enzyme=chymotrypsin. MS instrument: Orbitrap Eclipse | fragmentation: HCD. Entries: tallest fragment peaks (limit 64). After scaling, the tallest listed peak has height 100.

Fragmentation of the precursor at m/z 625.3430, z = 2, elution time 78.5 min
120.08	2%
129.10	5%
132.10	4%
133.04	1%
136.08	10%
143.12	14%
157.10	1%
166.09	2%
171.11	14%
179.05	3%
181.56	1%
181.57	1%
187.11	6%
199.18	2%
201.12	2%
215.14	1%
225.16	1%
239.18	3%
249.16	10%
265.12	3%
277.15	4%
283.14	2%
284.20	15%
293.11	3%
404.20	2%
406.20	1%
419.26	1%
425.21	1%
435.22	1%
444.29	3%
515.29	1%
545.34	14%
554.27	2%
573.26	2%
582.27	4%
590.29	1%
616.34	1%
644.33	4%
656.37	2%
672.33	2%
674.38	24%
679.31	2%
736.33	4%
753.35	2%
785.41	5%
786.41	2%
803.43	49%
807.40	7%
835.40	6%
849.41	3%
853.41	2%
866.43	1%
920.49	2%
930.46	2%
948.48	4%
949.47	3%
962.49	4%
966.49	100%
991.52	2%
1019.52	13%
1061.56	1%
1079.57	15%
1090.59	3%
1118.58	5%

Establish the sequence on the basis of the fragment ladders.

Precursor record: m/z 625.3430 | charge 2+ | neutral mass 1248.671 Da.

Reading the y ions from the C-terminus, with water plus a proton (19.018) as the start:
y1 132.10: +113.08 = L/I
y? 444.29: +312.19 = perhaps R + R
y? 545.34: +101.05 = T
y? 674.38: +129.04 = E
y? 803.43: +129.05 = E
y? 966.49: +163.06 = Y
y? 1079.57: +113.08 = L/I
Delta (MH+ - last y): 170.11 = a gap, perhaps A + V, or G + L/I

Here is the b series, read from the N-terminus and starting from a proton (1.007):
b2 171.11: +170.10 = a gap, perhaps A + V, or G + L/I
b3 284.20: +113.09 = L/I
b? 962.49: +678.29 = a gap that this step does not resolve
b? 1019.52: +57.03 = G
b? 1118.58: +99.06 = V
Interval from the last b ion to the full peptide (MH+ less H2O): 113.09 = L/I

From b 962.49, y 444.29 and the neutral mass: 156.09 = R

Result: <170.10>LYEETRGVL, incomplete where a mass is shown. L = Leu or Ile.

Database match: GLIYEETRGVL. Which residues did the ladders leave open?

GL accounts for the 170.10 gap (calc. 170.106).
The whole peptide comes to 1248.671 Da, against 1248.671 measured.

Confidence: 99%
Interpreted peaks:
int. GV-28 129.10
y1 132.10
immonium Y 136.08
a2 143.12
int. GV 157.10
b2 171.11
int. IY-28 249.16
int. YE-28 265.12
int. IY 277.15
b3 284.20
int. YE 293.11
int. IYE 406.20
y4 444.29
y5 545.34
p-18(2+) 616.34
y6-18 656.37
y6 674.38
y7-18 785.41
y7 803.43
y8-18 948.48
y8-17 949.47
b8 962.49
y8 966.49
a9 991.52
b9 1019.52
y9-18 1061.56
y9 1079.57
a10 1090.59
b10 1118.58